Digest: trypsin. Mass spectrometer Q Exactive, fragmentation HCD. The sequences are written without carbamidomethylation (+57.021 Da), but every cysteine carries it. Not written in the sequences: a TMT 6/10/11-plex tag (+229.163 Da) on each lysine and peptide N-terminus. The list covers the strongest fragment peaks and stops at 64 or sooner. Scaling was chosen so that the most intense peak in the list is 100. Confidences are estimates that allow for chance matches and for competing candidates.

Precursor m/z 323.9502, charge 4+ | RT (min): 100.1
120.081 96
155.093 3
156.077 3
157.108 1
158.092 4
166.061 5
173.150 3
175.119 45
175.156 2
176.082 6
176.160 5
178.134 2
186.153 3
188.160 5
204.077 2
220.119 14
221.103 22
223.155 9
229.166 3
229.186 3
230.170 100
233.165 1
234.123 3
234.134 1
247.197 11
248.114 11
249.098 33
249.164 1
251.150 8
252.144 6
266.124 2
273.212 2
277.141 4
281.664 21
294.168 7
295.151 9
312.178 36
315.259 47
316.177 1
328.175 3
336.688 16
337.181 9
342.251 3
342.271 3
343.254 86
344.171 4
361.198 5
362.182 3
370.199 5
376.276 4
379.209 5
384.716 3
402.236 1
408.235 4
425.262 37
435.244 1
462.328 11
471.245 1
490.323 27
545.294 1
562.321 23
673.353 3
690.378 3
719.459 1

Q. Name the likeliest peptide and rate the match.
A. LFLQHIHR [0.99]

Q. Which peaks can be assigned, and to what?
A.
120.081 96 Imm-F
155.093 3 ?
156.077 3 ?
157.108 1 y1-18
158.092 4 y1-17
166.061 5 ?
173.150 3 ?
175.119 45 y1
175.156 2 ?
176.082 6 ?
176.160 5 ?
178.134 2 ?
186.153 3 ?
188.160 5 ?
204.077 2 ?
220.119 14 ?
221.103 22 ?
223.155 9 int(HI-28)
229.166 3 ?
229.186 3 ?
230.170 100 intact tag
233.165 1 ?
234.123 3 ?
234.134 1 ?
247.197 11 ?
248.114 11 ?
249.098 33 ?
249.164 1 ?
251.150 8 int(HI)
252.144 6 ?
266.124 2 int(QH)
273.212 2 ?
277.141 4 ?
281.664 21 y4^2
294.168 7 y2-18
295.151 9 y2-17
312.178 36 y2
315.259 47 a1
316.177 1 ?
328.175 3 ?
336.688 16 ?
337.181 9 y5-17^2
342.251 3 ?
342.271 3 ?
343.254 86 b1
344.171 4 ?
361.198 5 ?
362.182 3 ?
370.199 5 ?
376.276 4 ?
379.209 5 int(LQH)
384.716 3 ?
402.236 1 y6^2
408.235 4 y3-17
425.262 37 y3
435.244 1 ?
462.328 11 a2
471.245 1 ?
490.323 27 b2
545.294 1 y4-17
562.321 23 y4
673.353 3 y5-17
690.378 3 y5
719.459 1 ?

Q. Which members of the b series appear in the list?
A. b1 and b2.

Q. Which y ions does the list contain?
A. y1, y2, y3, y4, y5 and y6.

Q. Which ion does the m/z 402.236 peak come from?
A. m/z 402.236 is assigned as y6^2, that is, the last 6 residues (LQHIHR), charge 2+.